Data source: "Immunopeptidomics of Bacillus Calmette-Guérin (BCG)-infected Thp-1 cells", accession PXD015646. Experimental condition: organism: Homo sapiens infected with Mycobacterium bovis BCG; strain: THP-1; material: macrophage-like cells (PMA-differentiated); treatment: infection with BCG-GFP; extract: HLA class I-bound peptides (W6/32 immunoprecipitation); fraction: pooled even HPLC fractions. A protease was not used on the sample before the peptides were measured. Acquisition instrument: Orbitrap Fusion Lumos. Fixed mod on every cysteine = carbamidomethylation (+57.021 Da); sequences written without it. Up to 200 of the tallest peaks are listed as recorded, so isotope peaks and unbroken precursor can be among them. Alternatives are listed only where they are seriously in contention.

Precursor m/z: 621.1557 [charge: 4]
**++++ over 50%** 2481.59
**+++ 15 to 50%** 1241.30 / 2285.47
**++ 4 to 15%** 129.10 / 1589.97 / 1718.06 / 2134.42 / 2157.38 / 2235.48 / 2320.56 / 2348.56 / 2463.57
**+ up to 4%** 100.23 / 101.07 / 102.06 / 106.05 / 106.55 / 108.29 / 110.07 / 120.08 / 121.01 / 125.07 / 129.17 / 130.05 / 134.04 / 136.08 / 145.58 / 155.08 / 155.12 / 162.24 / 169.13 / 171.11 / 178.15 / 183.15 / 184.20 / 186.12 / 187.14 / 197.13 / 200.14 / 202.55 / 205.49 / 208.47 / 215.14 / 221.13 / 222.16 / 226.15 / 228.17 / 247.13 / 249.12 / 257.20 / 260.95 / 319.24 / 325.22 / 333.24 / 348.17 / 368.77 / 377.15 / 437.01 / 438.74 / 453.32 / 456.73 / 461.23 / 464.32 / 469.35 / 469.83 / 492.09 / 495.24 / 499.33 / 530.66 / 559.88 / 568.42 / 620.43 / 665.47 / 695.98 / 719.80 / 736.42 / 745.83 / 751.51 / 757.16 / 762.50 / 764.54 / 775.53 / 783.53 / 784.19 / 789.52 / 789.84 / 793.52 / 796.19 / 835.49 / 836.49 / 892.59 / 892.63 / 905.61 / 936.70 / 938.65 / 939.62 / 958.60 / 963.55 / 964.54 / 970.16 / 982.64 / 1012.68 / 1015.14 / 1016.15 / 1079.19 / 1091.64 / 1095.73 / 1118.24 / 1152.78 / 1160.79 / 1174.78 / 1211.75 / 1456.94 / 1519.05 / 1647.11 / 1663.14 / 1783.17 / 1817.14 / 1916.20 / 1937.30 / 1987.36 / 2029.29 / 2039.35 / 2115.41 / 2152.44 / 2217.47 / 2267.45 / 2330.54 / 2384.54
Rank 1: PVKKLVVKGGKKKKQVLKFTLD, 0.99
Theoretical neutral mass: 2480.5934 Da
Precursor error: +0.1 ppm
Explained intensity: 86%
Backbone bonds with an ion: 16 of 21
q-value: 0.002
From protein: Large ribosomal subunit protein eL22 (RPL22, P35268)
Peak identities: 134.04 y1 +D, 247.13 y2 +L, 348.17 y3 +T, 495.24 y4 +F, 736.42 y6 +LK, 835.49 y7 +V, 963.55 y8 +Q, 1091.64 y9 +K, 1589.97 y14, 530.66 y14^3, 1718.06 y15 +K, 1817.14 y16 +V, 1916.20 y17 +V, 958.60 y17^2, 2029.29 y18 +L, 1015.14 y18^2, 2157.38 y19 +K, 1079.19 y19^2, 719.80 y19^3, 2285.47 y20 +K, 762.50 y20^3, 2384.54 y21 +V, 197.13 b2 +PV, 325.22 b3 +K, 453.32 b4 +K, 665.47 b6 +LV, 333.24 b6^2, 764.54 b7 +V, 892.63 b8 +K, 695.98 b13^2, 464.32 b13^3, 1519.05 b14 +K, 1647.11 b15 +Q, 1987.36 b18 +VLK, 2134.42 b19 +F, 2235.48 b20 +T, 1118.24 b20^2, 745.83 b20^3, 2348.56 b21 +L, 1174.78 b21^2, 783.53 b21^3, 2267.45 y20-H2O, 751.51 b14-NH3^2, 2217.47 b20-H2O, 2330.54 b21-H2O, 169.13 a2, 2320.56 a21, 1241.30 p^2, 2481.59 p, 186.12 internal-KG, 187.14 internal-TL-CO, 215.14 internal-TL, 221.13 internal-FT-CO, 228.17 internal-VK, 249.12 internal-FT, 257.20 internal-KK, 469.35 internal-VKKL, 101.07 Q immonium, 120.08 F immonium, 836.49 y7 13C